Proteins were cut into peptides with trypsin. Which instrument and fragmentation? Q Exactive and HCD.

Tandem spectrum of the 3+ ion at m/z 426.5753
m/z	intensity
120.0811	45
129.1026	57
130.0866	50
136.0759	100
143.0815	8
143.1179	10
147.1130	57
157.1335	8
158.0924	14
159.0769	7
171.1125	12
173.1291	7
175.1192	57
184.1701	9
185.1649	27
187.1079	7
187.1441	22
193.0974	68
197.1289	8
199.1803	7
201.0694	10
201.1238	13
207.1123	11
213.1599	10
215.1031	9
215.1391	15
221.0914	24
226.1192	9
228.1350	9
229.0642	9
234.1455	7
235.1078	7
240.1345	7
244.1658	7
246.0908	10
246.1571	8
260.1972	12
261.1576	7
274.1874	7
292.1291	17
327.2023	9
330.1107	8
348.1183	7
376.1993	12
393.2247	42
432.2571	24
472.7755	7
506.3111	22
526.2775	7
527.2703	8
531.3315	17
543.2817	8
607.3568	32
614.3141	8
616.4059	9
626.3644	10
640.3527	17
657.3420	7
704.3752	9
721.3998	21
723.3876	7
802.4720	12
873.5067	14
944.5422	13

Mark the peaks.
147.1130 = y1 | 260.1972 = y2 | 187.1441 = y3^2 | 616.4059 = y5 | 802.4720 = y7 | 873.5067 = y8 | 944.5422 = y9 | 472.7755 = y9^2 | 171.1125 = b2 | 129.1026 = y1-H2O | 130.0866 = y1-NH3 | 393.2247 = y7-NH3^2 | 143.1179 = a2 | 292.1291 = internal GYA | 136.0759 = Imm-Y

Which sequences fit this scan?
1. IGYAAADKDIIK [firm, 99%]

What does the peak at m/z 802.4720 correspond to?
Identity of m/z 802.4720: y7 - the last 7 residues (ADKDIIK), charge 1+.

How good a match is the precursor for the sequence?
The m/z calculates to 426.5748, so the error is +1.1 ppm.

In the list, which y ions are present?
y1, y2, y3, y5, y7, y8 and y9.

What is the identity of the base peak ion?
That peak, m/z 136.0759, is Imm-Y: the immonium ion of tyrosine.